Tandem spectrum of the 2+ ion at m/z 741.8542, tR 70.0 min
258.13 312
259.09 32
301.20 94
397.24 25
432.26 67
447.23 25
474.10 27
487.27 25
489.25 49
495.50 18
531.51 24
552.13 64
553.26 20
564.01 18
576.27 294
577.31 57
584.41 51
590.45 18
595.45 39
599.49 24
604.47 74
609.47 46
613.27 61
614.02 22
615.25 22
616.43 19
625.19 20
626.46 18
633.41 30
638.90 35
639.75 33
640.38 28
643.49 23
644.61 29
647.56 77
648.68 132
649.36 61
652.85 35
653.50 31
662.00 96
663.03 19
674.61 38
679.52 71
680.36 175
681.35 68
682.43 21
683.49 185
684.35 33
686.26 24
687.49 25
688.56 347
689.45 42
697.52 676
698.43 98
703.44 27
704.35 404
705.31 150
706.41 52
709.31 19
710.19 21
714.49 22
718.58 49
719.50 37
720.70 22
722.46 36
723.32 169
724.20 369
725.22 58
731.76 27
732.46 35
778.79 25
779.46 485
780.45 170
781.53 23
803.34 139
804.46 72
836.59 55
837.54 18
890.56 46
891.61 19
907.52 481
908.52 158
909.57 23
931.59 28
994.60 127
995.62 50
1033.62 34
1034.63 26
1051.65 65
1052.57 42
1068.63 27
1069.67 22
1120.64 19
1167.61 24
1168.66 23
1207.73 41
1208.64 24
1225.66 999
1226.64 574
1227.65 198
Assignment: SVEVHGAVGASGC[+71.0371]PAA
Certainty: 90%
Molecular formula: C61H99N19O22S
Theoretical neutral mass: 1481.6933 Da
Precursor mass error: +0.4 ppm
Matched intensity: 64%
Bond coverage: 13 of 15
Measured neutral mass: 1481.694 Da
Residues whose order the peaks leave open: S1-V2, H5-G6
What each peak is: 258.13 = y3, 397.24 = b4-H2O, 432.26 = y4, 489.25 = y5, 576.27 = y6, 577.31 = y6 isotope, 609.47 = b6, 648.68 = y14++, 662.00 = b14++, 680.36 = b7, 681.35 = b7 isotope, 686.26 = y8-H2O, 697.52 = b15++, 704.35 = y8, 705.31 = y8 isotope, 779.46 = b8, 780.45 = b8 isotope, 803.34 = y9, 804.46 = y9 isotope, 836.59 = b9, 837.54 = b9 isotope, 907.52 = b10, 908.52 = b10 isotope, 994.60 = b11, 995.62 = b11 isotope, 1033.62 = b12-H2O, 1034.63 = b12-H2O isotope, 1051.65 = b12, 1052.57 = b12 isotope, 1068.63 = y12, 1069.67 = y12 isotope, 1167.61 = y13, 1225.66 = b13, 1226.64 = b13 isotope

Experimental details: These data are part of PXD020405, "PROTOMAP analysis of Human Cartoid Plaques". The analysed material came from Homo sapiens. Recorded for this sample: material: carotid atherosclerotic plaque tissue; clinical group: carotid atherosclerosis; method: SDS-PAGE in-gel tryptic digest, label-free LC-MS/MS; fraction: gel band 12. Peptides were produced with trypsin as the protease. Fragmentation technique: CID. Fragment masses are of low resolution, good to about 0.5 m/z.